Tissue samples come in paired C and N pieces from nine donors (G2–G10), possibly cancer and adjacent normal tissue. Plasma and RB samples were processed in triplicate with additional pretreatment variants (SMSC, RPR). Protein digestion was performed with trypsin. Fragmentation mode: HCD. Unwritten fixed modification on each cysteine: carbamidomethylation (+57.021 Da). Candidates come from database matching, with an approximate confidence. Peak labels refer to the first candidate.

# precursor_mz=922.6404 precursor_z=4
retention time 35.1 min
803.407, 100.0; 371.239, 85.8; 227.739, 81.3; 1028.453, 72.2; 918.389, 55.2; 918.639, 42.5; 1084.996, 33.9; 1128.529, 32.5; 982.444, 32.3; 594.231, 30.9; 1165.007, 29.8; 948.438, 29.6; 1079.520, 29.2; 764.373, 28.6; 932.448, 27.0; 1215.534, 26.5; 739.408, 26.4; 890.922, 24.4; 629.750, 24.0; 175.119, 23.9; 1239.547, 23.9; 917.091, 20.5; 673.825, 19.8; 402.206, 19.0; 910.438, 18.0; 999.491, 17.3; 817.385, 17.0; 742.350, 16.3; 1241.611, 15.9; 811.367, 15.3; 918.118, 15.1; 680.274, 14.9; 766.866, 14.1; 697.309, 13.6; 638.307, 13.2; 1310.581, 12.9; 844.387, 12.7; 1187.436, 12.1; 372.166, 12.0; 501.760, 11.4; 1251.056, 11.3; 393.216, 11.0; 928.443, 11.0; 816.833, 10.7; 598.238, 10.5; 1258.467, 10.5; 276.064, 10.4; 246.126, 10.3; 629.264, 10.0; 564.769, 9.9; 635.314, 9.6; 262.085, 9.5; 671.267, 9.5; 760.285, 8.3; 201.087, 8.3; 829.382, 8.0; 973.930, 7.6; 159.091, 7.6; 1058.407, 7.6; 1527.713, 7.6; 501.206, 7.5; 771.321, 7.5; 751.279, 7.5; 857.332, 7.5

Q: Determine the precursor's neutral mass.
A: It is 3686.532 Da, since (m/z − 1.00728) × 4 gives that value.

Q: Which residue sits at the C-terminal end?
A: R, that is, arginine.

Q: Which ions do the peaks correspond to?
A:
371.239 → y3
1028.453 → y17^2
918.389 → prec-NH3^4
918.639 → prec-NH3^4 iso1
1084.996 → y18^2
594.231 → b11^2
1165.007 → y19^2
948.438 → y16^2
1215.534 → y20^2
890.922 → y15^2
629.750 → b12^2
175.119 → y1
673.825 → y12^2
817.385 → y14^2
680.274 → b13^2
766.866 → y13^2
697.309 → b7
638.307 → y11^2
501.760 → y8^2
1251.056 → y21^2
816.833 → b15^2
598.238 → b6
276.064 → int CD
262.085 → int TC
671.267 → b13-H2O^2
760.285 → b14^2
201.087 → int EA
159.091 → W immonium
1058.407 → b10
751.279 → b14-H2O^2
857.332 → b8

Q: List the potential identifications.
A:
1. VCSGHGVCSNEATCICDFTWAGTDCSIRDPVR (confidence 99%)
Probable second peptide in the scan: AYHEQLSVAEITNACFEPANQM(ox)VK (3+, m/z 922.77): b3 372.166, y3 393.216, b4 501.206, b5 629.264, y5 635.314, b6 742.350, y7 803.407, b7 829.382, y8 932.448, b9 999.491, y9 1079.520, b10 1128.529, y10 1239.547, b11 1241.611, y11 1310.581